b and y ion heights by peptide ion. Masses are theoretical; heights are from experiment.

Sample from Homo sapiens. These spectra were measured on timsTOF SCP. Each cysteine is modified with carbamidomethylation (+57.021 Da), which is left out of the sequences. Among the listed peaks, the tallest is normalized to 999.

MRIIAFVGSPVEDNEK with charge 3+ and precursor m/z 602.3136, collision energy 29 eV
974.443 (361) y9
831.491 (538) b7
830.389 (392) y7
733.336 (999) y6
732.423 (200) b6
634.268 (369) y5
585.354 (346) b5
514.317 (546) b4
459.214 (169) y8(2+)
415.698 (868) y7(2+)
390.198 (745) y3

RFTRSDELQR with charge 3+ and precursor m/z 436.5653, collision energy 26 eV
903.464 (377) y7
747.363 (423) y6
545.304 (675) y4
502.760 (780) y8(2+)
382.196 (999) b6(2+)
303.178 (450) y2

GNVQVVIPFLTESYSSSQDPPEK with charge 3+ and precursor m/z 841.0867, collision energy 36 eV
1353.580 (116) y12
1224.538 (143) y11
1137.506 (20) y10
1067.625 (89) b10
1062.031 (163) y19(2+)
974.443 (221) y9
962.962 (230) y17(2+)
954.541 (136) b9
906.420 (277) y16(2+)
887.411 (181) y8
807.472 (116) b8
800.378 (185) y7
784.360 (123) y14(2+)
727.818 (132) y13(2+)
713.346 (105) y6
710.420 (284) b7
677.294 (230) y12(2+)
597.336 (190) b6
585.288 (194) y5
498.267 (273) b5
487.725 (378) y9(2+)
470.261 (999) y4
399.199 (250) b4
373.208 (152) y3
276.155 (239) y2
271.140 (150) b3